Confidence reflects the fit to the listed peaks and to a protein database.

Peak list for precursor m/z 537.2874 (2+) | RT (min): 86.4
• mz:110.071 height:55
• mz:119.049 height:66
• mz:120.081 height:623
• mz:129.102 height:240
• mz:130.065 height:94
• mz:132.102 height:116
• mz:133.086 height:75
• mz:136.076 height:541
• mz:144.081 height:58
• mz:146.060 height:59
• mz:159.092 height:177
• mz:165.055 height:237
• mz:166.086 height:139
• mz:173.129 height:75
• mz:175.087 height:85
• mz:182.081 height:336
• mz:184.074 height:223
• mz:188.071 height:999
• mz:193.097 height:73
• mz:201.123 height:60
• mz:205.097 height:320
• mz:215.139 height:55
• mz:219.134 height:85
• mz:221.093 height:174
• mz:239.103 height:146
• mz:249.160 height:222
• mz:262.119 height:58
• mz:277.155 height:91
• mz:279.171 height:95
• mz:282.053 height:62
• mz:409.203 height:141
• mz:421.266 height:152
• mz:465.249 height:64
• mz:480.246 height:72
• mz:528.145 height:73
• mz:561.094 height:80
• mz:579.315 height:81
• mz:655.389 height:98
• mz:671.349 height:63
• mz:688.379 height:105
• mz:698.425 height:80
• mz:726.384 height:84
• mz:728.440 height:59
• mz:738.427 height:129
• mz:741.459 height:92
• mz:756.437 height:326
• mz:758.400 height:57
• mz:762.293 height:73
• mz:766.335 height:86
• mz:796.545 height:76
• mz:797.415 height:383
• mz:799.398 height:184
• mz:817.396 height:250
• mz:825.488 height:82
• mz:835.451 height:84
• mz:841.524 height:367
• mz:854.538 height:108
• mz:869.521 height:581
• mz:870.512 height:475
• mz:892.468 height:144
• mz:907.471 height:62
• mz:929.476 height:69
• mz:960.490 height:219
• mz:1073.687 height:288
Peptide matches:
- IYAFVGEKF: near certain, 99%
PTMs: none; Elemental formula: C54H76N10O13; Monoisotopic mass: 1072.5593 Da; Precursor error: +0.9 ppm; Intensity explained: 22%; Backbone bonds with an ion: 6 of 8; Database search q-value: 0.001; Measured neutral mass: 1072.560 Da; Residues whose order the peaks leave open: G6-K8
Marked peaks: y1 = 166.086; y4 = 480.246; y5 = 579.315; y6 = 726.384; y7 = 797.415; y8 = 960.490; b2 = 277.155; a2 = 249.160; Imm-F = 120.081; Imm-Y = 136.076

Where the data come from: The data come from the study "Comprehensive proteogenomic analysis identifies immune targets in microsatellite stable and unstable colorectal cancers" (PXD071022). The sample originates from Homo sapiens. The sample: material: primary tumor tissue (colon); clinical group: colorectal adenocarcinoma; extract: HLA class I peptides (W6/32 immunoprecipitation). The peptides went into the measurement without being digested by a protease. The instrument was Orbitrap Ascend.